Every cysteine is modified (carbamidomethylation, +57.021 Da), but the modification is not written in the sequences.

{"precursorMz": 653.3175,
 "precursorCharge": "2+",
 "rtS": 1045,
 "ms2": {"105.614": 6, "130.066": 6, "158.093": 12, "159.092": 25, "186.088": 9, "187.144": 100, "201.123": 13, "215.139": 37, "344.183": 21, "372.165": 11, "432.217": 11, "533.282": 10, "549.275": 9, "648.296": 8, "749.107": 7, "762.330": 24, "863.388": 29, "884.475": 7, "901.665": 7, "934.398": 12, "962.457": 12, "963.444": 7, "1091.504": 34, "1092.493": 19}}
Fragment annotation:
432.22  y4
648.30  y6
863.39  y8
962.46  y9
1091.50  y10
215.14  b2
344.18  b3
158.09  y1-NH3
187.14  a2
201.12  VT internal
Possible peptides:
  TIEVTNTDAEGR (prob. 0.99)
Mods: none
Molecular formula: C52H88N16O23
Monoisotopic mass: 1304.6208 Da
Share of listed intensity explained: 64%
Bond coverage: 5 of 11
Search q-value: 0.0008
Neutral mass: 1304.620 Da

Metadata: The proteins underwent trypsin digestion. Which instrument and fragmentation? Q Exactive HF and HCD.